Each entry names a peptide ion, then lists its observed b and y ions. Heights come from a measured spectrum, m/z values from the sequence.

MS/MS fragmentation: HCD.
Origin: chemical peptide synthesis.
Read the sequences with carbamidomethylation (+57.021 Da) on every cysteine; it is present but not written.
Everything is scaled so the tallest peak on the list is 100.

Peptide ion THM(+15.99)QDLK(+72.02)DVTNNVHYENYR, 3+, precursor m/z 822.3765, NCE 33
175.119: 37 [y1],
239.114: 79 [b2],
338.182: 6 [y2],
386.149: 11 [b3],
441.199: 29 [y6^2],
452.225: 18 [y3],
471.721: 3 [b7^2],
490.733: 5 [y7^2],
514.208: 6 [b4],
529.235: 7 [b8^2],
547.754: 2 [y8^2],
578.769: 2 [b9^2],
581.268: 26 [y4],
604.776: 5 [y9^2],
629.235: 9 [b5],
629.293: 4 [b10^2],
655.300: 14 [y10^2],
704.834: 9 [y11^2],
742.319: 12 [b6],
743.336: 5 [b12^2],
744.331: 72 [y5],
762.347: 6 [y12^2],
861.399: 2 [b14^2],
862.405: 10 [y13^2],
881.390: 100 [y6],
918.947: 6 [y14^2],
942.435: 11 [b7],
976.461: 5 [y15^2],
980.458: 20 [y7],
1040.490: 6 [y16^2],
1057.462: 18 [b8],
1064.474: 3 [b17^2],
1094.501: 20 [y8],
1114.008: 8 [y17^2],
1156.530: 6 [b9],
1208.544: 25 [y9],
1309.592: 36 [y10],
1371.621: 2 [b11],
1408.660: 11 [y11],
1485.664: 3 [b12],
1523.687: 20 [y12],
1584.732: 3 [b13],
1723.803: 6 [y13]

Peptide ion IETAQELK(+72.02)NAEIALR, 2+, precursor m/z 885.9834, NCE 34
175.119: 40 [y1],
243.134: 61 [b2],
288.203: 16 [y2],
344.182: 31 [b3],
359.240: 49 [y3],
415.219: 5 [b4],
472.324: 32 [y4],
543.277: 9 [b5],
601.367: 25 [y5],
672.320: 5 [b6],
672.404: 27 [y6],
785.404: 2 [b7],
786.447: 96 [y7],
986.563: 100 [y8],
1099.647: 91 [y9],
1170.600: 2 [b10],
1228.690: 88 [y10],
1356.748: 50 [y11],
1427.785: 25 [y12],
1528.833: 21 [y13],
1657.875: 3 [y14]

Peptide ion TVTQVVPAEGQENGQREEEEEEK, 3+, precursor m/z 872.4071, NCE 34
147.113: 13 [y1],
201.123: 24 [b2],
276.155: 9 [y2],
302.171: 29 [b3],
405.198: 5 [y3],
430.230: 10 [b4],
529.298: 9 [b5],
534.241: 11 [y4],
603.268: 17 [y9^2],
663.283: 5 [y5],
792.326: 5 [y6],
845.861: 9 [y14^2],
910.382: 5 [y15^2],
921.368: 8 [y7],
945.901: 7 [y16^2],
994.427: 100 [y17^2],
1043.962: 29 [y18^2],
1093.496: 9 [y19^2],
1208.049: 5 [y21^2],
1262.550: 4 [y10],
1376.592: 9 [y11],
1505.635: 3 [y12]

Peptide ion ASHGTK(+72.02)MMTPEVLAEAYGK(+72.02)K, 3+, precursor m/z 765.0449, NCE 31
147.113: 49 [y1],
284.160: 1 [y4^2],
296.135: 8 [b3],
319.679: 2 [y5^2],
327.664: 9 [b6^2],
347.229: 34 [y2],
353.157: 10 [b4],
393.184: 19 [b7^2],
404.250: 71 [y3],
454.204: 12 [b5],
458.704: 1 [b8^2],
476.261: 2 [y8^2],
509.228: 13 [b9^2],
557.755: 15 [b10^2],
567.314: 63 [y4],
622.276: 10 [b11^2],
638.351: 49 [y5],
638.843: 16 [y11^2],
654.321: 29 [b6],
671.810: 4 [b12^2],
728.352: 8 [b13^2],
754.887: 5 [y13^2],
767.393: 77 [y6],
785.361: 29 [b7],
820.407: 1 [y14^2],
838.430: 100 [y7],
916.402: 31 [b8],
920.465: 7 [y15^2],
951.515: 48 [y8],
973.953: 5 [b18^2],
1017.449: 68 [b9],
1050.583: 25 [y9],
1111.545: 3 [y19^2],
1179.626: 14 [y10],
1243.545: 15 [b11],
1276.678: 53 [y11],
1342.613: 18 [b12],
1377.726: 9 [y12],
1455.697: 2 [b13]

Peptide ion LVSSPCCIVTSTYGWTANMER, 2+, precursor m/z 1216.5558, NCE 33
175.119: 31 [y1],
213.160: 33 [b2],
300.192: 7 [b3],
435.202: 8 [y3],
549.245: 18 [y4],
620.282: 29 [y5],
721.330: 45 [y6],
804.338: 10 [b7],
907.409: 11 [y7],
964.431: 53 [y8],
1127.494: 35 [y9],
1228.542: 54 [y10],
1315.574: 80 [y11],
1416.621: 100 [y12],
1515.690: 84 [y13],
1628.774: 24 [y14],
1788.804: 14 [y15]

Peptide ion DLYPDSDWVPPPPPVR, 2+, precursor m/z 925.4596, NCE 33
175.119: 7 [y1],
229.118: 7 [b2],
392.182: 1 [b3],
468.293: 6 [y4],
565.346: 10 [y5],
662.398: 11 [y6],
681.346: 5 [y12^2],
759.451: 100 [y7],
806.320: 1 [b7],
858.520: 8 [y8],
1044.599: 4 [y9],
1159.626: 2 [y10],
1246.658: 2 [y11],
1361.685: 1 [y12],
1458.738: 5 [y13]

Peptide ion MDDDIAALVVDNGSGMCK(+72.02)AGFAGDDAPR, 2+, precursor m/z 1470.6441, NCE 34
175.119: 20 [y1],
272.172: 65 [y2],
343.209: 100 [y3],
458.236: 55 [y4],
573.263: 10 [y5],
630.284: 58 [y6],
701.321: 54 [y7],
848.390: 18 [y8],
905.411: 69 [y9],
976.448: 44 [y10],
1176.564: 10 [y11],
1473.653: 3 [b15]

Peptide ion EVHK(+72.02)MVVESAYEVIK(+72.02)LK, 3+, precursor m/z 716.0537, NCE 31
147.113: 100 [y1],
229.118: 77 [b2],
260.197: 59 [y2],
336.736: 9 [y5^2],
349.171: 15 [b5^2],
366.177: 22 [b3],
398.705: 13 [b6^2],
401.258: 7 [y6^2],
460.313: 76 [y3],
518.308: 13 [y8^2],
556.276: 19 [b9^2],
566.293: 47 [b4],
573.397: 87 [y4],
591.795: 8 [b10^2],
672.465: 92 [y5],
673.326: 5 [b11^2],
697.334: 61 [b5],
787.382: 2 [b13^2],
796.402: 68 [b6],
801.508: 69 [y6],
843.924: 5 [b14^2],
895.471: 34 [b7],
959.521: 2 [y15^2],
964.571: 41 [y7],
1024.513: 20 [b8],
1035.609: 40 [y8],
1111.545: 6 [b9],
1122.641: 15 [y9],
1182.582: 12 [b10],
1686.841: 3 [b14]

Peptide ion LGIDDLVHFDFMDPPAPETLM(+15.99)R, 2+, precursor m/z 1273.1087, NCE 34
171.113: 6 [b2],
175.119: 26 [y1],
284.197: 4 [b3],
399.224: 11 [b4],
514.251: 37 [b5],
536.286: 7 [y4],
627.335: 9 [b6],
726.403: 9 [b7],
762.381: 7 [y6],
863.462: 37 [b8],
910.411: 4 [y15^2],
930.471: 5 [y8],
1010.531: 21 [b9],
1027.524: 100 [y9],
1125.557: 21 [b10],
1272.626: 12 [b11],
1273.592: 4 [y11],
1403.666: 4 [b12],
1518.693: 30 [b13]

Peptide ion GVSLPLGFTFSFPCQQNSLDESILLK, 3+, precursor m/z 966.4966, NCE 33
147.113: 74 [y1],
157.097: 49 [b2],
187.144: 11 [y3^2],
244.129: 90 [b3],
260.197: 64 [y2],
357.213: 11 [b4],
373.281: 78 [y3],
486.365: 20 [y4],
567.350: 6 [b6],
573.397: 39 [y5],
702.440: 39 [y6],
771.440: 8 [b8],
817.467: 63 [y7],
822.917: 100 [y14^2],
896.451: 14 [y15^2],
930.551: 58 [y8],
1017.583: 74 [y9],
1131.626: 80 [y10],
1253.656: 6 [b12],
1259.684: 33 [y11],
1387.743: 21 [y12],
1547.773: 11 [y13],
1644.826: 65 [y14]

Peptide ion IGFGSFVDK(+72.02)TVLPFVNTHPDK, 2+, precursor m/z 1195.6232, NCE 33
147.113: 6 [y1],
171.113: 3 [b2],
262.140: 7 [y2],
318.181: 6 [b3],
359.193: 40 [y3],
375.203: 4 [b4],
462.235: 9 [b5],
496.251: 17 [y4],
597.299: 18 [y5],
609.303: 5 [b6],
708.372: 6 [b7],
711.342: 25 [y6],
810.410: 17 [y7],
823.398: 9 [b8],
957.479: 3 [y8],
1023.515: 4 [b9],
1054.532: 100 [y9],
1167.616: 36 [y10],
1223.631: 4 [b11],
1266.684: 16 [y11],
1367.732: 21 [y12],
1567.848: 8 [y13],
1682.875: 14 [y14],
1781.943: 5 [y15]

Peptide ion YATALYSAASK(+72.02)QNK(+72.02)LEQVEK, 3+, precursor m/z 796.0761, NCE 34
147.113: 44 [y1],
235.108: 57 [b2],
276.155: 51 [y2],
336.155: 39 [b3],
375.224: 44 [y3],
407.193: 21 [b4],
473.266: 5 [y7^2],
503.282: 49 [y4],
520.277: 27 [b5],
632.325: 100 [y5],
683.340: 10 [b6],
694.375: 6 [y10^2],
745.409: 93 [y6],
841.409: 7 [b8],
912.446: 6 [b9],
945.525: 52 [y7],
1059.568: 89 [y8],
1076.560: 5 [y18^2],
1187.627: 49 [y9],
1199.594: 8 [b11],
1387.743: 19 [y10],
1474.775: 29 [y11],
1545.812: 8 [y12],
1616.849: 6 [y13]